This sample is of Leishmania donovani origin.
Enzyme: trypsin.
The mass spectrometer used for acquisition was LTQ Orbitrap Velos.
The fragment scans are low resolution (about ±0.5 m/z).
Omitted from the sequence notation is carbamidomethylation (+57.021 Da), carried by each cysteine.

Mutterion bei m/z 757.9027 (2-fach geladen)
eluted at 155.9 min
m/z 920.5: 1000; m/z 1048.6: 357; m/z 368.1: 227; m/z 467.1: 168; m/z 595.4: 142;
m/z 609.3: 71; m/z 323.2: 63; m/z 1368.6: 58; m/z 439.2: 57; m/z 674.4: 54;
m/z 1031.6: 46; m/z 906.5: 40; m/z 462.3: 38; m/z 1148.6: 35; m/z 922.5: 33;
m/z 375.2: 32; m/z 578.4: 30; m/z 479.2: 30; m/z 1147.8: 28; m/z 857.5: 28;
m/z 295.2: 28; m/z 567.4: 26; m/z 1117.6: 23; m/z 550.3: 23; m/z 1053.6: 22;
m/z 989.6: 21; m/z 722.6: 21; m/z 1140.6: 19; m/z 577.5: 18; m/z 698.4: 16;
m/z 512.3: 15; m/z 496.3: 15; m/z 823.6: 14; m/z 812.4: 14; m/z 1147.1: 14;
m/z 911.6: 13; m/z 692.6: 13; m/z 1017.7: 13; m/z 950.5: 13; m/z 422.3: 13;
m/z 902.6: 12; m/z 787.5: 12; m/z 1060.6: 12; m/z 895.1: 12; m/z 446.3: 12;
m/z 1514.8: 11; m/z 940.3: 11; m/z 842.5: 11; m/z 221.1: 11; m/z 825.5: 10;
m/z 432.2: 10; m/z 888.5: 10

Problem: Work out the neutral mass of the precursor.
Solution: 1513.791 Da, found by subtracting 1.00728 from the m/z and multiplying the difference by 2.

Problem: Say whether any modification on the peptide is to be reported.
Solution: No.

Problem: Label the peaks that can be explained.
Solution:
ion	m/z
y3	375.2
y4	462.3
y5	609.3
y6	722.6
y8	920.5
y9	1048.6
y10	1147.8
b2	221.1
b3	368.1
b4	467.1
b5	595.4
b8	906.5
b9	1053.6
b10	1140.6
b12	1368.6
y9-NH3	1031.6
b5-NH3	578.4
b6-H2O	674.4
b8-H2O	888.5
a4	439.2
a5	567.4

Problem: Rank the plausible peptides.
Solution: GYFVQPTIFSEVK - 0.99

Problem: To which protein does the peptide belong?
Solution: Aldehyde dehydrogenase family protein (CGC20_26690, A0A3S7WZ18), residues 375 to 387.

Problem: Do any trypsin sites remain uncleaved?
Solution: No site was missed.

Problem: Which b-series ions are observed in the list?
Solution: b2, b3, b4, b5, b8, b9, b10 and b12.

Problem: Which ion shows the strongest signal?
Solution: For m/z 920.5, the assignment is y8: the last 8 residues (PTIFSEVK), charge 1+.